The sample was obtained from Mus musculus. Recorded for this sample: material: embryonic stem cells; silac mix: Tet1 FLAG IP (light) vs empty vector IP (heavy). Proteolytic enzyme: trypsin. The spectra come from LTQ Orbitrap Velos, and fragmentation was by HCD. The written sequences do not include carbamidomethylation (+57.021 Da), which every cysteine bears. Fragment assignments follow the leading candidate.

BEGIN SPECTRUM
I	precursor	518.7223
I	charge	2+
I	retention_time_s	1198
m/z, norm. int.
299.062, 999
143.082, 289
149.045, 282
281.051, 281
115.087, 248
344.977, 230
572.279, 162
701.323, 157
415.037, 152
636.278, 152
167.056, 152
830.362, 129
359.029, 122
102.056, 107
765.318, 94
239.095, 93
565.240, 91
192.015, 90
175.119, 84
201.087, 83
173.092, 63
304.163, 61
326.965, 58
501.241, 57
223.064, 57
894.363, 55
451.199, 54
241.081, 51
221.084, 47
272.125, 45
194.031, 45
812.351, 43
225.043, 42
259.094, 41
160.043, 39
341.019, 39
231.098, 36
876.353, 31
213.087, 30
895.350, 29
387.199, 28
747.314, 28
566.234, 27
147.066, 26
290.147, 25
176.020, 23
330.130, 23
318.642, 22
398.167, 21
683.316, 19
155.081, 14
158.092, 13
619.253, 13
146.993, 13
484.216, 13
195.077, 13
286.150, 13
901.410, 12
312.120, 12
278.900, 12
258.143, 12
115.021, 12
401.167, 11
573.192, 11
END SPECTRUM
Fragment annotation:
y1 +R 175.119
y2 +E 304.163
y3 +M(ox) 451.199
y4 +N 565.240
y5 +A 636.278
y5++ 318.642
y6 +E 765.318
y7 +E 894.363
b2 +AA 143.082
b3 +E 272.125
b4 +E 401.167
y1-NH3 158.092
y2-H2O 286.150
y3-CH4SO 387.199
y4-CH4SO 501.241
y5-CH4SO 572.279
y5-NH3 619.253
y6-CH4SO 701.323
y6-H2O 747.314
y7-CH4SO 830.362
y7-H2O 876.353
a2 115.087
internal-AEE-H2O 312.120
internal-AEE 330.130
E immonium 102.056
Top hit: AAEEANM(ox)ER 99%
PTMs: oxidation on M7 | Formula: C39H65N13O18S | Monoisotopic mass: 1035.4291 Da | Precursor error: +0.9 ppm | Bond coverage: 7 of 8 | Protein match: LIM domain and actin-binding protein 1 (Lima1, Q9ERG0) | Residues: 44-52 | Species: Mus musculus | Residues whose order the peaks leave open: none